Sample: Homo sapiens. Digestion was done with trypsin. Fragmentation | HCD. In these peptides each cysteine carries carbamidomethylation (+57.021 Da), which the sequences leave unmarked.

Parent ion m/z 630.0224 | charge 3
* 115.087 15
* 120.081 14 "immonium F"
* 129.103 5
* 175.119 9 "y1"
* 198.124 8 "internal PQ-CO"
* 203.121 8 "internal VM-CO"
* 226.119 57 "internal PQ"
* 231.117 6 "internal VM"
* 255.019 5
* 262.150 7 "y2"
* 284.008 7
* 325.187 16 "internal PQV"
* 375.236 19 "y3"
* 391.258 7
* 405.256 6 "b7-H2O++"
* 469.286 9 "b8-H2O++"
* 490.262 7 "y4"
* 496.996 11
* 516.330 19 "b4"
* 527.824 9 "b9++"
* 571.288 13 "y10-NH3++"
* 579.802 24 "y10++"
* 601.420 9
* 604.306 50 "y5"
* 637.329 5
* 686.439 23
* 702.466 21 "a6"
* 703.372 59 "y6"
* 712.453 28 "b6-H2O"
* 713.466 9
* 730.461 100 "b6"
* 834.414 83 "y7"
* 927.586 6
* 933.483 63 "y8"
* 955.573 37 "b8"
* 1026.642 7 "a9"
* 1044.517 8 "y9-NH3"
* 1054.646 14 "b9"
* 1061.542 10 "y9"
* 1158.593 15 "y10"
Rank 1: RVLFLTPQVMVNDLSR - 0.99
Modifications: none | Elemental formula: C84H142N24O23S | Theoretical neutral mass: 1887.0400 Da | Precursor error: +2.8 ppm | Share of listed intensity explained: 88% | Cleavages seen: 11 of 15 | Protein match: Fanconi anemia group M protein (FANCM, Q8IYD8) | Position in protein: 185-200